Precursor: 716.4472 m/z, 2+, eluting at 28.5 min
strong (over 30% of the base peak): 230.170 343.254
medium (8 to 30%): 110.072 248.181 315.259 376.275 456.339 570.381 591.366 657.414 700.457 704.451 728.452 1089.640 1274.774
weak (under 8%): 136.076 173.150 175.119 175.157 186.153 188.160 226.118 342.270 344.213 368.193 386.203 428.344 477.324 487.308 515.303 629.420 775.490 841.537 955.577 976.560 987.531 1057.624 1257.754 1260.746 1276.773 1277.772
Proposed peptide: [+229.1629]-IINSAINTK[+229.1629]
How sure: 99%
Modifications: a TMT 6/10/11-plex tag on the N-terminus and a TMT 6/10/11-plex tag on K9 | Molecular formula: C58[13C]8H116N14[15N]2O18 | Calculated monoisotopic mass: 1430.8863 Da | Bond coverage: 8 of 8 | Source protein: T-complex protein 1 subunit gamma (cct3, Q8JHI7) | Protein positions: 154-162 | Neutral mass: 1430.880 Da | Order not shown by the fragments: none
Peak labels:
230.17,tag ion
315.26,a1
343.25,b1
344.21,y4-NH3++
376.28,y1
386.20,int. INSA
428.34,a2
456.34,b2
477.32,y2
570.38,b3
591.37,y3
629.42,a4
657.41,b4
700.46,a5
704.45,y4
728.45,b5
775.49,y5
841.54,b6
955.58,b7
976.56,y7
1089.64,y8

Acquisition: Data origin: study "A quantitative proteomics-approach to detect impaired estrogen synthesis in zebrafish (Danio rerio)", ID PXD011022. The sample was prepared from Danio rerio. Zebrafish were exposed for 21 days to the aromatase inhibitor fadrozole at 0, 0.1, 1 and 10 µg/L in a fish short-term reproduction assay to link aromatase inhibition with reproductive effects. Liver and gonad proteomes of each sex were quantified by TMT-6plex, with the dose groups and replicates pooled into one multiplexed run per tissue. Sample conditions: material: testis; time: 21 days exposure. Digestion protease: trypsin. Mass spectrometer used: Q Exactive.